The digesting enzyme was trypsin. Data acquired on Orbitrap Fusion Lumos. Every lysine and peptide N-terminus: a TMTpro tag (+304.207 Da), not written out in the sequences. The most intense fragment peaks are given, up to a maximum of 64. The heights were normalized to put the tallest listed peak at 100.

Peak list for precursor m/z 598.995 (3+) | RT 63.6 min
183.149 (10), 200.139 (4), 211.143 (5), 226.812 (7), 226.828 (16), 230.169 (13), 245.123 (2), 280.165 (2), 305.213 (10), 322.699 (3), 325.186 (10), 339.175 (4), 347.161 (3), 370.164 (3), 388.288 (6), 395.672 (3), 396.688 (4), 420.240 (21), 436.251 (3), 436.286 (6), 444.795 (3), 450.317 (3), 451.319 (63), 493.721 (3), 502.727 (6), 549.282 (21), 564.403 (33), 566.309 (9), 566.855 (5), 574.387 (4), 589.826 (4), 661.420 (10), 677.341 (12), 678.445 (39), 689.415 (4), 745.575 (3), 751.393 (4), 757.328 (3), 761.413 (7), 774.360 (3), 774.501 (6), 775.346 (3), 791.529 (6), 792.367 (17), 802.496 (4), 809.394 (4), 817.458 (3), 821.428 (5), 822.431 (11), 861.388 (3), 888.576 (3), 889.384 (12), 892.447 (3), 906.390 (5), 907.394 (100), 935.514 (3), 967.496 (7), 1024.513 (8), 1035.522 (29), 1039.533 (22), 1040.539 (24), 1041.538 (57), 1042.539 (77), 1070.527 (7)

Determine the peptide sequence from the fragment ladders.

Since the precursor at m/z 598.995 has charge 3+, its neutral mass is 1793.963 Da.

y ions in order from the C-terminus, measured from water plus a proton (19.018):
y1 451.319: +432.301 = K(+304.21)
y2 564.403: +113.084 = L/I
y3 678.445: +114.042 = N
y4 791.529: +113.084 = L/I
y5 888.576: +97.047 = P
Intact peptide (MH+) less the final y ion: 906.39 = a gap (residues unknown)

In the b series, reading runs from the N-terminus and begins at a proton (1.007):
b1 420.240: +419.233 = D with the terminal +304.21
b2 549.282: +129.042 = E
b3 677.341: +128.059 = Q
b4 792.367: +115.026 = D
b5 907.394: +115.027 = D

The assignment is DEQDDPLNLK, and calculation gives its mass as 1793.966 Da. These steps cannot tell L from I.

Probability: 0.99
Peak identities:
ion	m/z
y1	451.319
y2	564.403
y3	678.445
y4	791.529
y5	888.576
y5++	444.795
b1	420.240
b2	549.282
b3	677.341
b4	792.367
b5	907.394
y3-NH3	661.420
y4-NH3	774.501
y5-NH3++	436.286
b4-H2O	774.360
b4-NH3	775.346
b5-H2O	889.384
internal PL-CO	183.149
internal PL	211.143
internal PLN	325.186
tag ion	305.213